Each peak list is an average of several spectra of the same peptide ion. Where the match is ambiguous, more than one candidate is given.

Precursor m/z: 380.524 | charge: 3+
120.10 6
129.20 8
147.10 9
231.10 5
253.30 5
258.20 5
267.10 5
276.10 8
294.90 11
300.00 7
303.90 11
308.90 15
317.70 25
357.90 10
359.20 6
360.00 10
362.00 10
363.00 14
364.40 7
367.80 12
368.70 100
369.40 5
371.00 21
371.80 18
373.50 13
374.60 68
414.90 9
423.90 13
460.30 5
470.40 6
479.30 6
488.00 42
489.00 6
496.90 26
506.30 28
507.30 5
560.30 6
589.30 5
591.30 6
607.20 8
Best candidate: FKQETETEK (prob. 0.98)
Elemental formula: C49H78N12O19; Backbone bonds with an ion: 5 of 8; Organism: Schizosaccharomyces pombe; Residues whose order the peaks leave open: K2-Q3, E6-E8
Identified fragments: {"y6^2+": 368.70, "prec-H2O^3+": 374.60, "y4": 506.30, "y8^2+": 496.90, "b5^2+": 317.70, "b7-H2O^2+ or y7-H2O^2+": 423.90, "y1": 147.10, "y5": 607.20, "y3-H2O": 359.20, "b4^2+": 267.10, "y4 isotope": 507.30}

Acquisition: Derived from Schizosaccharomyces pombe. Acquired with CID fragmentation. Fragment tolerance: 0.5 m/z.